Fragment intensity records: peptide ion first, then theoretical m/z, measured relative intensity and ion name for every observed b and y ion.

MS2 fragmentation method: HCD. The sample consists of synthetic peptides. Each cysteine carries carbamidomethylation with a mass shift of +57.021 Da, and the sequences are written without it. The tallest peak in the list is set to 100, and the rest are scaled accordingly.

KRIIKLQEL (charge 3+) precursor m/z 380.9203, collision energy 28
132.102 100 y(1)
261.145 4 y(2)
285.203 6 b(2)
376.779 11 b(6)^2
440.808 24 b(7)^2
505.329 28 b(8)^2
511.371 19 b(4)
630.382 18 y(5)

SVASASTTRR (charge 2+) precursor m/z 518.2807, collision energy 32
175.119 100 y(1)
187.108 85 b(2)
258.145 31 b(3)
389.712 25 y(7)^2
425.230 76 y(8)^2
474.765 36 y(9)^2
620.347 20 y(5)
691.385 19 y(6)
778.417 29 y(7)
849.454 46 y(8)
861.442 28 b(9)

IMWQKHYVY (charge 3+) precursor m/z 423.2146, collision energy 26
182.081 83 y(1)
245.132 6 b(2)
281.150 9 y(2)
291.140 2 y(4)^2
412.715 3 b(6)^2
419.216 3 y(6)^2
494.247 8 b(7)^2
512.256 56 y(7)^2
543.781 5 b(8)^2
577.776 100 y(8)^2
581.272 6 y(4)
709.367 9 y(5)
837.425 10 y(6)
1023.505 4 y(7)

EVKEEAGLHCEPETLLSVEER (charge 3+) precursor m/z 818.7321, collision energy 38
175.119 42 y(1)
229.118 11 b(2)
304.162 46 y(2)
357.213 6 b(3)
433.204 10 y(3)
486.256 8 b(4)
497.254 3 b(9)^2
532.273 17 y(4)
538.285 2 y(9)^2
577.269 7 b(10)^2
586.812 3 y(10)^2
619.305 61 y(5)
690.317 2 b(12)^2
732.389 51 y(6)
799.878 8 y(13)^2
845.473 24 y(7)
856.441 3 b(8)
884.930 3 y(15)^2
920.449 5 y(16)^2
946.520 38 y(8)
984.970 3 y(17)^2
993.500 3 b(9)
1049.491 7 y(18)^2
1075.563 16 y(9)
1113.539 6 y(19)^2
1172.616 100 y(10)
1301.658 27 y(11)
1461.689 28 y(12)
1598.748 7 y(13)